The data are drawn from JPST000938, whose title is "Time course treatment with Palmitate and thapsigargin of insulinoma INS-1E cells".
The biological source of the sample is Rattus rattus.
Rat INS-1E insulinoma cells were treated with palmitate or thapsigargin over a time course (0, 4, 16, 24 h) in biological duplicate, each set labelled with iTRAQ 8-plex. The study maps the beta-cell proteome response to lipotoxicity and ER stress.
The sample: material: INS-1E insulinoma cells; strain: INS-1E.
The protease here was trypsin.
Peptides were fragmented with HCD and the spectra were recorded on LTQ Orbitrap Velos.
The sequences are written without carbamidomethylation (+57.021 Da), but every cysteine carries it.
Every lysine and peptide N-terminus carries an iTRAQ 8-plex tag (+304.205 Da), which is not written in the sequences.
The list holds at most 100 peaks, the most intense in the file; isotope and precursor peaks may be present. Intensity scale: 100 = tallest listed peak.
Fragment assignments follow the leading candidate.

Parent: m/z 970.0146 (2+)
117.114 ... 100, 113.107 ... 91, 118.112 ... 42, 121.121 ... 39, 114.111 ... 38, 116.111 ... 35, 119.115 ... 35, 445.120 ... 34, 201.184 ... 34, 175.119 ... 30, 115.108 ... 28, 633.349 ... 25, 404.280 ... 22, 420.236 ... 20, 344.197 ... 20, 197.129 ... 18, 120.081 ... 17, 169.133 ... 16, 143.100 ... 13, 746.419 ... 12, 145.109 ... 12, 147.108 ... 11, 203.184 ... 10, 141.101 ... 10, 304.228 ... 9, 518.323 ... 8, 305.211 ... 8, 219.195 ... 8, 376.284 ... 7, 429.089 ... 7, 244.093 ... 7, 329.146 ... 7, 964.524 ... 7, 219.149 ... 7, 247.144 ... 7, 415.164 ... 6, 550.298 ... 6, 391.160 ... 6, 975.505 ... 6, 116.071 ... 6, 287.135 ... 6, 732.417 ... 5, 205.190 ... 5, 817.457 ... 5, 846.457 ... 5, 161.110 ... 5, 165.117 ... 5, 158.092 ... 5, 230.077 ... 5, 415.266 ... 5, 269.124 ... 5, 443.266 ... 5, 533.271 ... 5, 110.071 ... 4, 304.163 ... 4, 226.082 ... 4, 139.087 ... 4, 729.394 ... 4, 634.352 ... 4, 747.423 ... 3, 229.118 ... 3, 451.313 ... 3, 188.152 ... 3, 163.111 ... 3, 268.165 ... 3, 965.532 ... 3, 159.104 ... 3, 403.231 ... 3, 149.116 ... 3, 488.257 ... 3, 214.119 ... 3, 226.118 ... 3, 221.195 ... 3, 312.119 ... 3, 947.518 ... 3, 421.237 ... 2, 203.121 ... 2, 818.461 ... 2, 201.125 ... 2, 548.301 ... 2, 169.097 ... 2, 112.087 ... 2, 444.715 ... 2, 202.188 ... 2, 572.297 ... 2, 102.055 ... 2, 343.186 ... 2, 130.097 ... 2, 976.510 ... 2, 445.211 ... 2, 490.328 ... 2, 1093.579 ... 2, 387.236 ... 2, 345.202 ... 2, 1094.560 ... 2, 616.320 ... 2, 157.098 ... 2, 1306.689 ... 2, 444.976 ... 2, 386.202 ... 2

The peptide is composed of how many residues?
14 amino acid residues.

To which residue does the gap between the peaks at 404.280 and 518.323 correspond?
Measured gap 114.043 versus residue mass 114.043: a match to asparagine (N).

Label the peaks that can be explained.
102.06 -> immonium E, 112.09 -> immonium R-NH3, 113.11 -> reporter ion, 114.11 -> reporter ion, 115.11 -> reporter ion, 116.11 -> reporter ion, 117.11 -> reporter ion, 118.11 -> reporter ion, 119.12 -> reporter ion, 121.12 -> reporter ion, 158.09 -> y1-NH3, 175.12 -> y1, 268.17 -> int. APV, 287.14 -> y2-NH3, 304.16 -> y2, 305.21 -> cleaved tag, 329.15 -> int. NDV, 344.20 -> int. PVF, 345.20 -> int. PVF iso1, 376.28 -> a1, 386.20 -> y3-NH3, 391.16 -> int. NEF, 403.23 -> y3, 404.28 -> b1, 443.27 -> int. PVFV, 445.21 -> int. EFAP, 490.33 -> a2, 518.32 -> b2, 533.27 -> y4-NH3, 550.30 -> y4, 616.32 -> b3-NH3, 633.35 -> b3, 634.35 -> b3 iso1, 729.39 -> y6-NH3, 732.42 -> b4, 746.42 -> y6, 747.42 -> y6 iso1, 817.46 -> y7, 818.46 -> a5, 846.46 -> b5, 947.52 -> a6, 964.52 -> y8, 965.53 -> y8 iso1, 975.51 -> b6, 976.51 -> b6 iso1, 1093.58 -> y9, 1306.69 -> y11

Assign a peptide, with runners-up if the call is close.
VNDVNEFAPVFVER
Match probability: 0.99
Other contenders: none in contention

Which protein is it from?
Calsyntenin-3 (Clstn3, Q8R553, Rattus norvegicus), residues 135 to 148.

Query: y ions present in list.
y1, y2, y3, y4, y6, y7, y8, y9 and y11.

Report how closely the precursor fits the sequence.
Taking 970.0150 as the calculated m/z, the error equals -0.4 ppm.